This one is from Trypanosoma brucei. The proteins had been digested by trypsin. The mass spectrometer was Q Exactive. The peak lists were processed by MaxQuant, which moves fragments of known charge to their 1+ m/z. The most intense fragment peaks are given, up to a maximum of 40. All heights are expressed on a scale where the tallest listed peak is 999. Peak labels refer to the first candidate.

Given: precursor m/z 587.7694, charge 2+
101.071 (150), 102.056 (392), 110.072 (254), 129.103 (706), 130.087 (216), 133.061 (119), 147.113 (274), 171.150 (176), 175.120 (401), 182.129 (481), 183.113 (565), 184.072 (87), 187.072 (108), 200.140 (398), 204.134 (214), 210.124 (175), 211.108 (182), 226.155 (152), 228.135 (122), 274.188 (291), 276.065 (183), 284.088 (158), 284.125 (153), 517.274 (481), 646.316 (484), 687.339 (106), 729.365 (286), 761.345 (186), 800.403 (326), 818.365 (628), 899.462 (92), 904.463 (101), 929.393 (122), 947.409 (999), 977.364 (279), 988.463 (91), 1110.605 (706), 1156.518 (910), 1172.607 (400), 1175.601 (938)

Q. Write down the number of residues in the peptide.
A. 11 amino acid residues.

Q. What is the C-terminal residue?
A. R = arginine.

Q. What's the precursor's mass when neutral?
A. M = (m/z − 1.00728) × 2 = 1173.524 Da.

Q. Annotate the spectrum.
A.
  947.409 y9+
  818.365 y8+
  646.316 y6+
  517.274 y5+
  175.120 y1+
  200.140 a2+
  102.056 Imm-E
  274.188 y2+
  761.345 y7+
  211.108 b2-NH3+
  210.124 b2-H2O+
  101.071 a1+
  929.393 y9-H2O+
  228.135 b2+

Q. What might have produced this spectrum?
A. QVEGDEGGEVR
Chance of being right: 99%

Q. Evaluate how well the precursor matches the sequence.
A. Theoretical m/z = 587.7704, thus error = -1.7 ppm.

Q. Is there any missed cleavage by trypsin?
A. The peptide contains none.

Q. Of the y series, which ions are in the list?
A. y1, y2, y5, y6, y7, y8 and y9.

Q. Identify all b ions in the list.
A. b2.